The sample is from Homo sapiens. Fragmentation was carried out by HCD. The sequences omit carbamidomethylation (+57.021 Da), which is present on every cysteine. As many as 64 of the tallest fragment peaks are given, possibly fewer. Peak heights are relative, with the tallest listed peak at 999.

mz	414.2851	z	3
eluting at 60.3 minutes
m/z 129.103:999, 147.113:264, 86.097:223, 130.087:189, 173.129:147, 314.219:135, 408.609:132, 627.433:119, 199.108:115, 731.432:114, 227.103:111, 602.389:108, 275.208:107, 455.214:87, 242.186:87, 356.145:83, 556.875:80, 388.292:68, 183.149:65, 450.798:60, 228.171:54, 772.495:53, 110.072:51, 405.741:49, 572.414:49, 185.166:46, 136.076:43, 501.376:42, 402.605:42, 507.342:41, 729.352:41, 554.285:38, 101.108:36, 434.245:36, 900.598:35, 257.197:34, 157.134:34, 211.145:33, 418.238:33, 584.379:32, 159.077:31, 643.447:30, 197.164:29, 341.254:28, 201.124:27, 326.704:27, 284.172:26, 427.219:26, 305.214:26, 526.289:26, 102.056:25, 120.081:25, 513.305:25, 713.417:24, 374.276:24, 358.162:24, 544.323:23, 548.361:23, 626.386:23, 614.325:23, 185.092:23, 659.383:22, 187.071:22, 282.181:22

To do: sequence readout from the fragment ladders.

The precursor sits at m/z 414.2851 with charge 3+, so the neutral mass is 1239.833 Da.

In the y series, reading runs from the C-terminus and begins at water plus a proton (19.018):
y1 147.113: +128.095 = K
y2 275.208: +128.095 = K
y3 388.292: +113.084 = L/I
y4 501.376: +113.084 = L/I
y5 572.414: +71.038 = A
y6 643.447: +71.033 = A
y7 772.495: +129.048 = E
y8 900.598: +128.103 = K
From: last y ion; to: whole peptide (MH+); difference: 340.24 = an unread stretch

In the b series, reading runs from the N-terminus and begins at a proton (1.007):
b2 228.171: +227.164 = a gap consistent with K + V
b3 341.254: +113.083 = L/I

Reading, N- to C-terminus: {227.164}LKEAALLKK (unresolved stretches are given as masses). Read L as L or I.

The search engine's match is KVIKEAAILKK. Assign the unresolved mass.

- KV: calculated 227.163, observed 227.164
Calculated mass 1239.828 Da; observed 1239.833 Da.

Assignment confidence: confident
Annotation:
ion	m/z
immonium L/I	86.097
a1	101.108
immonium E	102.056
y1-H2O	129.103
y1-NH3	130.087
y1	147.113
b2-NH3	211.145
b2	228.171
y2-H2O	257.197
y2	275.208
b6-NH3++	326.704
b3	341.254
y3	388.292
precursor-NH3+++	408.609
y8++	450.798
y4	501.376
y9++	507.342
y10-NH3++	548.361
y10++	556.875
y5	572.414
y6	643.447
y7	772.495
y8	900.598